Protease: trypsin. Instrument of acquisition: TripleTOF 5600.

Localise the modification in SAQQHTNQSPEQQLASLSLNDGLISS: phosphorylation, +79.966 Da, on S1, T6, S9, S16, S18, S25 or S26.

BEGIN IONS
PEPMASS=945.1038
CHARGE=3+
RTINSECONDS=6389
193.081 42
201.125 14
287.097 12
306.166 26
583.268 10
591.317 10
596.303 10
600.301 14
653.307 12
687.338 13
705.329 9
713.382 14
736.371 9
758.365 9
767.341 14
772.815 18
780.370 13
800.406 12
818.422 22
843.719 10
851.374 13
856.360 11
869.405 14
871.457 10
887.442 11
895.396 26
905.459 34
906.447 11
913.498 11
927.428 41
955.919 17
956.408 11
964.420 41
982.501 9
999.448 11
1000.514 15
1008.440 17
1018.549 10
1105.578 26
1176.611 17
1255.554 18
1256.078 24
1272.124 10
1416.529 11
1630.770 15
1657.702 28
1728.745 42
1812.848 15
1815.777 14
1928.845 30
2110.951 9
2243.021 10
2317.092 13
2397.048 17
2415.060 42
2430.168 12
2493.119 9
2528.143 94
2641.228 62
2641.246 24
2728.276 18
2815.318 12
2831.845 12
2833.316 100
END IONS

S9 is the site: SAQQHTNQS(+79.97)PEQQLASLSLNDGLISS. Judged by b6+ at 653.307, b7+ at 767.341 and b8+ at 895.396, the fit is to S9 and not to T6. Putting the modification on S9 matches y11+ at 1105.578, b14+ at 1657.702 and b15+ at 1728.745; putting it on S16 does not. Compatible with b6+ at 653.307, b7+ at 767.341 and b8+ at 895.396: S9. Not compatible: S1.

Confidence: almost certain, 99%
Explained peaks: 193.081 y2+; 201.125 internal-SL; 287.097 internal-NDG; 306.166 y3+; 596.303 internal-PEQQL; 653.307 b6+; 687.338 y7-H2O+; 705.329 y7+; 767.341 b7+; 772.815 b13++; 780.370 b14-H3PO4++; 800.406 y8-H2O+; 818.422 y8+; 856.360 b15-NH3++; 887.442 y9-H2O+; 895.396 b8+; 905.459 y9+; 955.919 b17-H2O++; 956.408 b17-NH3++; 964.420 b9-H3PO4+; 999.448 b18-H2O++; 1000.514 y10-H2O+; 1008.440 b18++; 1018.549 y10+; 1105.578 y11+; 1176.611 y12+; 1255.554 b23-H2O++; 1256.078 b23-NH3++; 1272.124 b24-H3PO4++; 1416.529 b12+; 1630.770 b15-H3PO4+; 1657.702 b14+; 1728.745 b15+; 1815.777 b16+; 1928.845 b17+; 2110.951 b19-H2O+; 2243.021 b20+; 2317.092 b22-H3PO4+; 2397.048 b22-H2O+; 2415.060 b22+; 2430.168 b23-H3PO4+; 2528.143 b23+; 2641.228 b24+; 2728.276 b25+; 2833.316 precursor+